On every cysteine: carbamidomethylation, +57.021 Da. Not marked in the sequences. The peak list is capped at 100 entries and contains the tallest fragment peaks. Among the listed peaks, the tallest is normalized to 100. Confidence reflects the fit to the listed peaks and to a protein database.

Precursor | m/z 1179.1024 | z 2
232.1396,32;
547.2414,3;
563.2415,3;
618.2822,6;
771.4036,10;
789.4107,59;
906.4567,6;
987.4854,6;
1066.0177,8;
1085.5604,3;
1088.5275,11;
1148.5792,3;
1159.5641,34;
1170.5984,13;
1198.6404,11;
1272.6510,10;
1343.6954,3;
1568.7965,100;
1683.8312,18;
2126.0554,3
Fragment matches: [(1568.7965, "y16"), (789.4107, "b7"), (1159.5641, "y12"), (232.1396, "y2"), (1683.8312, "y17"), (1170.5984, "precursor-17^2"), (1198.6404, "b11"), (1088.5275, "y11"), (771.4036, "b7-18"), (1272.6510, "y13"), (1066.0177, "y21^2"), (987.4854, "y10"), (618.2822, "y6"), (906.4567, "y18^2"), (1085.5604, "b10"), (1343.6954, "y14"), (547.2414, "y5"), (2126.0554, "b21")]
Peptide call: LLGFDKDPQAIATGQALAAEDGR
Posterior probability: 0.99
Mods: none; Chemical formula: C102H165N29O35; Theoretical neutral mass: 2356.2023 Da; Error: -5.1 ppm; Bonds covered: 12 of 22; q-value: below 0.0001; Source protein: Ribosomal RNA small subunit methyltransferase H (rsmH, Q88N84); Position in protein: 53-75; Taxon: Pseudomonas putida; Order not fixed by the main ion series: G3-D5, P8-Q9, G14-L17, A19-D21, G22-R23

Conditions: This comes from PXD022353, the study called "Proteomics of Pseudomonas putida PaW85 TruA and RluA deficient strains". Species sampled: Pseudomonas putida KT2440. The sample: strain: PaW85 (KT2440 isogenic); material: whole cells; genotype: rluA deletion; medium: M9 glucose + casamino acids; time: mid-log phase. The peptides come from proteins digested with trypsin. Source instrument: LTQ Orbitrap XL.